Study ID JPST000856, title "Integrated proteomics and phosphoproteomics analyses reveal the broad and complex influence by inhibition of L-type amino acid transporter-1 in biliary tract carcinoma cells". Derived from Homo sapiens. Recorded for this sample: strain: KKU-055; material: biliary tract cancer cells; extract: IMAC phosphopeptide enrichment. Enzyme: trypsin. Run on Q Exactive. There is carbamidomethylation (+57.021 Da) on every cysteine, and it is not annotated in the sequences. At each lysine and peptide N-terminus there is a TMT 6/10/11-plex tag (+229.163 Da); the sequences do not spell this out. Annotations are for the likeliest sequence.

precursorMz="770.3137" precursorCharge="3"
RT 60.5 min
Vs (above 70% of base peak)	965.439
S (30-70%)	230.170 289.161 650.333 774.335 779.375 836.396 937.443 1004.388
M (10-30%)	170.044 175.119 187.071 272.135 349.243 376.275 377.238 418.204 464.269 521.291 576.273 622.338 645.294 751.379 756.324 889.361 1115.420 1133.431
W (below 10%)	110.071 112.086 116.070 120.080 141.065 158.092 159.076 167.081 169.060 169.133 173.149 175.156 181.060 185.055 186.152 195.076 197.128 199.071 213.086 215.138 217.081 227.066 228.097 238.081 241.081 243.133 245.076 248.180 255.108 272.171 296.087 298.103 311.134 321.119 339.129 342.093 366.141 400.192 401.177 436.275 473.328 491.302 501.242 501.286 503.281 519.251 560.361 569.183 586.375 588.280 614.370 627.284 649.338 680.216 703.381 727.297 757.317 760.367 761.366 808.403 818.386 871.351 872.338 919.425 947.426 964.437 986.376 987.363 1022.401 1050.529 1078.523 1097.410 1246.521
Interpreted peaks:
- y1 +R, 175.12
- y2 +N, 289.16
- y3 +E, 418.20
- y4 +T, 519.25
- y5 +G, 576.27
- b1 +F, 377.24
- b2 +S, 464.27
- b3 +G, 521.29
- b4 +E, 650.33
- b5 +E, 779.38
- b6 +G, 836.40
- b7 +E, 965.44
- b8 +I, 1078.52
- y1-NH3, 158.09
- y2-NH3, 272.14
- y3-H2O, 400.19
- y3-NH3, 401.18
- y4-H2O, 501.24
- y6-H3PO4, 645.29
- y7-H3PO4, 774.34
- y8-H3PO4, 889.36
- y9-H3PO4, 1004.39
- y10-H3PO4, 1133.43
- y11-H3PO4, 1246.52
- b3-H2O, 503.28
- b5-H2O, 761.37
- b6-H2O, 818.39
- b7-H2O, 947.43
- a1, 349.24
- a2, 436.28
- a4, 622.34
- a5, 751.38
- a6, 808.40
- a7, 937.44
- a8, 1050.53
- internal GT-H2O, 141.07
- internal GT, 159.08
- internal GE-H2O, 169.06
- internal GE, 187.07
- internal EI-CO, 215.14
- internal ED-CO, 217.08
- internal ED-H2O, 227.07
- internal EI, 243.13
- internal ED, 245.08
- Imm-R-NH3, 112.09
- Imm-F, 120.08
- tag ion, 230.17
Peptide candidates:
1) FSGEEGEIEDDES(+79.97)GTENR: 0.99
PTMs: phosphorylation on S13 | Calculated mass: 2307.9219 Da | Precursor mass error: -1.1 ppm | Intensity explained: 77% | Bond coverage: 13 of 17 | From protein: Thyroid hormone receptor-associated protein 3 (THRAP3, Q9Y2W1) | Protein positions: 927-944 | Protein's organism: Homo sapiens | Residues the ladder does not order: E9-S13